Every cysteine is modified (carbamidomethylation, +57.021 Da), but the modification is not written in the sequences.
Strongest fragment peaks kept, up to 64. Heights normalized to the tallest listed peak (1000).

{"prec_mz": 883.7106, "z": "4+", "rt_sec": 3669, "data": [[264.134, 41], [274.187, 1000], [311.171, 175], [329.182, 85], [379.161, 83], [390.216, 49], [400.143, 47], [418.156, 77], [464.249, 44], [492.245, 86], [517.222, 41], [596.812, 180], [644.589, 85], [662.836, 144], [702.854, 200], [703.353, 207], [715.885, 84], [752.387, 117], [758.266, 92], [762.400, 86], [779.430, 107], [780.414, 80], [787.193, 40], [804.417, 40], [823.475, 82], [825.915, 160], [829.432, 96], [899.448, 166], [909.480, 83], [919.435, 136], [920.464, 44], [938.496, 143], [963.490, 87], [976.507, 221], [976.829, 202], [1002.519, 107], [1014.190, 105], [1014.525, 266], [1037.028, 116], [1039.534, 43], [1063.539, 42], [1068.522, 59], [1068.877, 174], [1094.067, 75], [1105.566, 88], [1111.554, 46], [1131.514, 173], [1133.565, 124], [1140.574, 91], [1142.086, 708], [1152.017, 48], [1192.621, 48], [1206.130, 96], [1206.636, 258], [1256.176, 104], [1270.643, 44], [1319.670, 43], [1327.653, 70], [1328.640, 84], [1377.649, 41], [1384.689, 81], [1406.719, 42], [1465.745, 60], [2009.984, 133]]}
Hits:
#1 LSQYLDSSQVKPLFQFFVPDALNDRHPDVR, 99%
Molecular formula: C161H243N43O47
Precursor error: +5.3 ppm
Protein match: Stalled ribosome sensor GCN1 (GCN1, Q92616)
Protein positions: 1244-1273
Marked peaks:
274.187 y2
779.430 y6
390.216 y6 2+
1192.621 y10
596.812 y10 2+
702.854 y12 2+
752.387 y13 2+
825.915 y14 2+
899.448 y15 2+
963.490 y16 2+
1037.028 y17 2+
1142.086 y19 2+
804.417 y20 3+
1406.719 y24 2+
976.507 y25 3+
1014.190 y26 3+
329.182 b3
492.245 b4
1206.130 b21 2+
1319.670 b23 2+
762.400 y6-NH3
1133.565 y19-NH3 2+
311.171 b3-H2O
464.249 a4
379.161 int SQY
418.156 int DSSQ
703.353 y12 2+ isotope
1014.525 y26 3+ isotope
1206.636 b21 2+ isotope

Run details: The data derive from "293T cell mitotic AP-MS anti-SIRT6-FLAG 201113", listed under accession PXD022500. Species sampled: Homo sapiens. Enzyme used for proteolysis: trypsin. Spectra were recorded on Q Exactive HF using HCD fragmentation.